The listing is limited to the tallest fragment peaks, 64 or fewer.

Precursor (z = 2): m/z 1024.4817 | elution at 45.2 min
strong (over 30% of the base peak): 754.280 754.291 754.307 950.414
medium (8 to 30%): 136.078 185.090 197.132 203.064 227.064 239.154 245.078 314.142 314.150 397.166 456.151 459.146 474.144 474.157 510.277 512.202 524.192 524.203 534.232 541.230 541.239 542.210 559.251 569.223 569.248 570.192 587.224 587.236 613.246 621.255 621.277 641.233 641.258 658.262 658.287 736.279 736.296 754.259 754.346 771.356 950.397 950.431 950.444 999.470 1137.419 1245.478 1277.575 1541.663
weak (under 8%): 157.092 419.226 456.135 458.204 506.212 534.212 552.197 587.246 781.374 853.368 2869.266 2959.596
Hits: {"EDDNIAIIDVPVPSFSDSD": 0.99}
Modifications: none
Formula: C88H134N20O36
Precursor mass error: +10.7 ppm
Intensity explained: 40%
Bonds covered: 10 of 18
From protein: Integral membrane protein 2A (ITM2A, O43736)
Residues: 119-137
Stretches of unproven order: E1-D2, D3-N4, I8-D9, P13-S14, F15-D19
Annotated peaks: 203.06 y2-H2O | 227.06 b2-H2O | 245.08 b2 | 456.14 b4-H2O | 474.14 b4 | 552.20 y5-H2O | 569.22 b5-H2O | 570.19 y5 | 587.24 b5 | 621.26 PSFSDS internal | 641.23 b6-NH3 | 658.26 b6 | 736.28 y7-H2O | 754.29 y7 | 754.31 b7-NH3 | 771.36 b7 | 853.37 y8 | 950.41 y9 | 999.47 b9 | 1277.58 y12

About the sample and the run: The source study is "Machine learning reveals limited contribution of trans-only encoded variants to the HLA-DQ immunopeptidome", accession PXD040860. Sample origin: Homo sapiens. Sample details: run type: fraction series; strain: IHW09063; material: HLA-homozygous B lymphoblastoid cells; medium: RPMI with 15% fetal bovine serum and sodium pyruvate; extract: HLA-DQ-bound peptides (SPVL3 antibody affinity eluate); fraction: RP-HPLC fraction 25. Enzyme field: none; sample not digested. The measurements were made on TripleTOF 5600.